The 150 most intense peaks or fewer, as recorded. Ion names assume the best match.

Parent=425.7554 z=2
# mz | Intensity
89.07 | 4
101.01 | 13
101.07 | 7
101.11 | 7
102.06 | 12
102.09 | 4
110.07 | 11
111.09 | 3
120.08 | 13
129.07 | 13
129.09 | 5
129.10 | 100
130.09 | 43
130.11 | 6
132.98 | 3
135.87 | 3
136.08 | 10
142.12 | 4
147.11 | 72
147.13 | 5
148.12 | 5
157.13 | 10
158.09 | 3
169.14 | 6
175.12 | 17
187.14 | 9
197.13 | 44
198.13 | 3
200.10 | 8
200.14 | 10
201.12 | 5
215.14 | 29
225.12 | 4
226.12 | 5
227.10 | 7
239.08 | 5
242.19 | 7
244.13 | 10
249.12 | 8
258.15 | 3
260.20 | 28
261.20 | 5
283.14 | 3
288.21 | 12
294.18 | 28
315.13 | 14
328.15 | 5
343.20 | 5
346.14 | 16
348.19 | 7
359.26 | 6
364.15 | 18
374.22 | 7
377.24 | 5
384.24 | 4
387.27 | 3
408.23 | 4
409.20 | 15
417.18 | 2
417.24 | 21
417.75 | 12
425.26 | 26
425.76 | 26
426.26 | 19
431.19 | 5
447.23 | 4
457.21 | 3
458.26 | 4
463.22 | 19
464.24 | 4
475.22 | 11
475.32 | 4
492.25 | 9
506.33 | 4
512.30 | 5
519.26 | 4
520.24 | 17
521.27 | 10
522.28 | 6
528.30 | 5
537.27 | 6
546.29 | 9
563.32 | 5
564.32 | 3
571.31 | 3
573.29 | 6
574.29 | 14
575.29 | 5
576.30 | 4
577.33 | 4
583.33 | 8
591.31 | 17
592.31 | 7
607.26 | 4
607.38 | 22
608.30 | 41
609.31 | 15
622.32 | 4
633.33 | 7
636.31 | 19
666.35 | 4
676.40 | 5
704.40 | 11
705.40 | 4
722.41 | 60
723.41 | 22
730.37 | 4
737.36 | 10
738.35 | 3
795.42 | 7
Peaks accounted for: 129.10 [y1-H2O+], 147.11 [y1+], 722.41 [y6+], 130.09 [y1-NH3+], 260.20 [y2+], 425.76 [p++], 723.41 [y6+ iso1], 607.38 [y5+], 417.24 [p-NH3++], 463.22 [internal DTFV], 426.26 [p++ iso1], 364.15 [internal DTF], 591.31 [b5+], 346.14 [internal DTF-H2O], 574.29 [b5-NH3+], 120.08 [imm. F], 417.75 [p-NH3++ iso1], 704.40 [b6+], 475.22 [b4-NH3+], 244.13 [b2+], 492.25 [b4+], 227.10 [b2-NH3+], 348.19 [internal TFV], 242.19 [y2-H2O+], 101.11 [a1+], 130.11 [y1-H2O+ iso1], 359.26 [y3+], 226.12 [b2-H2O+], 148.12 [y1+ iso1], 563.32 [a5+], 575.29 [b5-NH3+ iso1], 676.40 [a6+], 261.20 [y2+ iso1], 328.15 [b3-NH3+], 705.40 [b6+ iso1], 576.30 [b5-NH3+ iso2], 506.33 [y4+], 564.32 [a5+ iso1]
First choice: KDTFVLK (almost certain)
Elemental formula: C40H67N9O11; Precursor mass error: +0.3 ppm; Matched intensity: 51%; Taxon: Mus musculus; Measured neutral mass: 849.496 Da

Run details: Organism of origin: Mus musculus. The protein sample was treated with trypsin for digestion. Note that the data were acquired on Orbitrap Exploris 480 with HCD fragmentation.